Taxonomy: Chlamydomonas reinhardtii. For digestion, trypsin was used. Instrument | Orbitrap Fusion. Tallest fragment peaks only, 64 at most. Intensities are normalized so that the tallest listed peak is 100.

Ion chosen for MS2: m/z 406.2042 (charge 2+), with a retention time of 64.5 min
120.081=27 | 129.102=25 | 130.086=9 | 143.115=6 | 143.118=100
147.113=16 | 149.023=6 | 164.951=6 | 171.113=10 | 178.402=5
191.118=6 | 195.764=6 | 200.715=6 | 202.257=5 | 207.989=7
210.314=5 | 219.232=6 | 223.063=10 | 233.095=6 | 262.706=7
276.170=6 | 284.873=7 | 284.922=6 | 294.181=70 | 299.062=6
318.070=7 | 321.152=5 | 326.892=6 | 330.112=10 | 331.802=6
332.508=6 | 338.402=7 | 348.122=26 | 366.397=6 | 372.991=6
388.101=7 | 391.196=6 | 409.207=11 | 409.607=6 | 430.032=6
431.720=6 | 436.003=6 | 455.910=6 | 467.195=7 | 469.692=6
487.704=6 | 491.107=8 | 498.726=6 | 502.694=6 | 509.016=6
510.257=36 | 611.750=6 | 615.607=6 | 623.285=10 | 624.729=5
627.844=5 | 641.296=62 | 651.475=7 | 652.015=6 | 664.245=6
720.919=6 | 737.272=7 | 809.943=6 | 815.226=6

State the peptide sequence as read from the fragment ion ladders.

The 2+ precursor ion, m/z 406.2042, has neutral mass 810.394 Da.

Series: y; read from: C-terminus; start: water plus a proton (19.018):
y1 147.113: +128.095 = K
y2 294.181: +147.068 = F
y3 409.207: +115.026 = D
y4 510.257: +101.050 = T
y5 641.296: +131.039 = M
MH+ exceeds the last y ion by 170.11, corresponding to tentatively A + V, or G + L/I, order unknown

So far the sequence reads <170.11>MTDFK, with masses in place of the unread parts.

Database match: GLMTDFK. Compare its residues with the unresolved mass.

GL weighs 170.106, for the gap of 170.11.
Calculated mass 810.395 Da; observed 810.394 Da.

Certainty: near certain
Assigned peaks:
- immonium F, 120.081
- y1-H2O, 129.102
- y1-NH3, 130.086
- a2, 143.118
- y1, 147.113
- b2, 171.113
- int(MT), 233.095
- y2-H2O, 276.170
- y2, 294.181
- y5++, 321.152
- int(MTD-H2O), 330.112
- int(MTD), 348.122
- y3-H2O, 391.196
- y3, 409.207
- y4, 510.257
- y5-H2O, 623.285
- y5, 641.296